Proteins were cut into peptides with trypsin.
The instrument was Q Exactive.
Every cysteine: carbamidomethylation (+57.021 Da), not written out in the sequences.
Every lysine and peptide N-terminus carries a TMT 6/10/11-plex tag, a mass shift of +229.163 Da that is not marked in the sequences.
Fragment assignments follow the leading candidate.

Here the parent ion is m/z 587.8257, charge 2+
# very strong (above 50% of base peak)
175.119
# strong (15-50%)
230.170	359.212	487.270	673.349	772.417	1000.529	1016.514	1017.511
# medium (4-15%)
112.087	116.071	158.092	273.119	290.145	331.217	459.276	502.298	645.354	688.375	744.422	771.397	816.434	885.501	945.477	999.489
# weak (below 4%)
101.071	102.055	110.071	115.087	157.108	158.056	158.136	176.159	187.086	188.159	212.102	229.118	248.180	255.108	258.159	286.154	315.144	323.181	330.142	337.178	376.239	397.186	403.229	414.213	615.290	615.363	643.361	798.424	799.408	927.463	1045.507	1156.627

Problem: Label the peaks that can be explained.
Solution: 101.071 (immonium Q); 102.055 (immonium E); 112.087 (immonium R-NH3); 157.108 (y1-H2O); 158.092 (y1-NH3); 175.119 (y1); 229.118 (int LD); 230.170 (intact tag); 258.159 (int WV-CO); 273.119 (y2-NH3); 286.154 (int WV); 290.145 (y2); 315.144 (int QW); 331.217 (a1); 359.212 (b1); 403.229 (y3); 414.213 (int QWV); 459.276 (a2); 487.270 (b2); 502.298 (y4); 645.354 (a3); 673.349 (b3); 688.375 (y5); 744.422 (a4); 772.417 (b4); 798.424 (y6-H2O); 799.408 (y6-NH3); 816.434 (y6); 885.501 (b5); 1000.529 (b6)

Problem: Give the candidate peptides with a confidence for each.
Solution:
#1 EQWVLDR 0.99

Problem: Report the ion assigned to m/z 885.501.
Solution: The peak at m/z 885.501 comes from b5, that is, the first 5 residues (EQWVL), charge 1+.

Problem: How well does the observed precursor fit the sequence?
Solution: The calculated m/z is 587.8245, so the error is +2.0 ppm.

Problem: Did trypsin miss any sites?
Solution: Count: 0.